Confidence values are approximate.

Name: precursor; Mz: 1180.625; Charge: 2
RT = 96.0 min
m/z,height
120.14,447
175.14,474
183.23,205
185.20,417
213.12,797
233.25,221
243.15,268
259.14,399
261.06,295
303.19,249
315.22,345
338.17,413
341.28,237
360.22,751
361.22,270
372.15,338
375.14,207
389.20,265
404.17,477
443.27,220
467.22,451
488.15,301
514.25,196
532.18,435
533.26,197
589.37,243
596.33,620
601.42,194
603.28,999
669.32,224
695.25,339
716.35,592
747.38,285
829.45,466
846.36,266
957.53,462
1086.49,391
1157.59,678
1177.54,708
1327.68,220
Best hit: IVFLGAGSAGC[Carbamidomethyl]GIAEQIIAQTQR
Probability correct: 99%
PTMs: carbamidomethylation on C11 | Elemental formula: C102H170N30O32S | Calculated mass: 2359.2318 Da | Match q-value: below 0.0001 | Measured neutral mass: 2359.235 Da
Interpreted peaks: 175.14 = y1 +R; 303.19 = y2 +Q; 404.17 = y3 +T; 532.18 = y4 +Q; 603.28 = y5 +A; 716.35 = y6 +I; 829.45 = y7 +I; 957.53 = y8 +Q; 1086.49 = y9 +E; 1157.59 = y10 +A; 1327.68 = y12 +GI; 213.12 = b2 +IV; 360.22 = b3 +F; 601.42 = b6 +LGA; 514.25 = y4-H2O; 185.20 = a2; 120.14 = Imm-F; 533.26 = y4 13C

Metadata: The sample analysed here came from Salmonella phage SPN3US. Sample conditions: material: cells; medium: M9CA medium with glucose. Proteins were cut into peptides with trypsin. Instrument = Orbitrap Fusion Lumos. Expect fragment mass errors of up to 0.5 m/z.